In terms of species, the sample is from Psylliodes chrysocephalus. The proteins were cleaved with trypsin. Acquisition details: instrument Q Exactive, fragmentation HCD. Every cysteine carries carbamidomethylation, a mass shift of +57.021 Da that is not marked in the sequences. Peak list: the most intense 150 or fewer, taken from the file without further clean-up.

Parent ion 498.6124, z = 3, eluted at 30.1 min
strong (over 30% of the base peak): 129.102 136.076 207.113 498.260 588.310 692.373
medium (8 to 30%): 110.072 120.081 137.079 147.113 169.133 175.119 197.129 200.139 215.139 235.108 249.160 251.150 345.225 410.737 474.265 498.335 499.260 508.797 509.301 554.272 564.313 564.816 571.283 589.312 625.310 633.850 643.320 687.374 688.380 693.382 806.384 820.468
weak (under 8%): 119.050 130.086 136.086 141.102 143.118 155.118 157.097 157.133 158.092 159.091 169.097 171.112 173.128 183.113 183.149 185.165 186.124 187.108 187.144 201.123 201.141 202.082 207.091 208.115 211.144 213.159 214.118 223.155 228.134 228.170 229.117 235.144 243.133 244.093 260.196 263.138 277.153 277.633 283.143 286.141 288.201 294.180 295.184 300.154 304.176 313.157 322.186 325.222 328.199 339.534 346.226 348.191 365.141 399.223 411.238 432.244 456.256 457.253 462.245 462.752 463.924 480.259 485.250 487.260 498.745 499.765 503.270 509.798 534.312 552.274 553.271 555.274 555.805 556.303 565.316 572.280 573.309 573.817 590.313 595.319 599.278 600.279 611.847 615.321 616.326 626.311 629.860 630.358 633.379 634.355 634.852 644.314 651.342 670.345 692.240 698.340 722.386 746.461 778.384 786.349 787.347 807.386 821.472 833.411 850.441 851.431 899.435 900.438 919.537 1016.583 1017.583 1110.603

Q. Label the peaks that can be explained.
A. {"110.072": "imm. H", "129.102": "y1-H2O", "130.086": "y1-NH3", "136.076": "imm. Y", "137.079": "imm. Y M+1", "147.113": "y1", "200.139": "a2", "201.141": "a2 M+1", "228.134": "b2", "260.196": "y2", "534.312": "y4", "555.805": "y9++", "556.303": "y9++ M+1", "633.379": "y5", "633.850": "y11++", "634.355": "y11++ M+1", "634.852": "y11++ M+2", "746.461": "y6", "1110.603": "y9"}

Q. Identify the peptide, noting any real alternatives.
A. NIGVSNYLVHHLK (99%)

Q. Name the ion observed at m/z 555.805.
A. At m/z 555.805: y9++, corresponding to the last 9 residues (SNYLVHHLK), charge 2+.

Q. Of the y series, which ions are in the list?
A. y1, y2, y4, y5, y6, y9 and y11.